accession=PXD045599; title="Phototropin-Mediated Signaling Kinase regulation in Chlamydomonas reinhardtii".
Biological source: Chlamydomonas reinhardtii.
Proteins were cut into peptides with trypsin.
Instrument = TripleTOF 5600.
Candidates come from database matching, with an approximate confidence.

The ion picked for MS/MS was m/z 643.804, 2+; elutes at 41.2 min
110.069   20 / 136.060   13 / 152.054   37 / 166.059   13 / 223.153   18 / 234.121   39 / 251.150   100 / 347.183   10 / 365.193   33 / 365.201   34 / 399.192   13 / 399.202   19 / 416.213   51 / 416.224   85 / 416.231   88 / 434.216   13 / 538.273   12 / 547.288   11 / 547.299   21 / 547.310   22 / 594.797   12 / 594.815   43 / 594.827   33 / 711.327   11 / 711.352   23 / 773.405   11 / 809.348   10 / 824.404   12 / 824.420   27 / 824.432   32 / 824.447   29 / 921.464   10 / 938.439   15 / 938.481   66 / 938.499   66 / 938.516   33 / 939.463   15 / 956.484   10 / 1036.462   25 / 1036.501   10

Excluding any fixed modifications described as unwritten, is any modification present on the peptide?
Yes, it has phosphorylation on S5.

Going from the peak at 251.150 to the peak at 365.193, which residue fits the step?
Observed 114.043, residue mass 114.043, matched to asparagine (N).

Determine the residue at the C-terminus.
Arginine, written R.

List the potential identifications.
LHNLS[Phospho]PEPGSR (prob. 0.99)

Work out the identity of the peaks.
251.150: b(2)
416.224: y(4)
938.481: y(9)-H3PO4
594.815: p-H3PO4++
365.193: b(3)
824.432: y(8)-H3PO4
1036.462: y(9)
711.352: y(7)-H3PO4
547.299: b(5)-H3PO4
110.069: immonium H
399.202: y(4)-NH3
223.153: a(2)
538.273: y(10)-H3PO4++
773.405: b(7)-H3PO4
347.183: b(3)-H2O

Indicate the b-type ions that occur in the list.
b2 and b3.

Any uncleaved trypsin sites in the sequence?
None present.

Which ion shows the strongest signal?
m/z 251.150: b(2), the first 2 residues (LH), charge 1+.

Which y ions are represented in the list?
y4 and y9.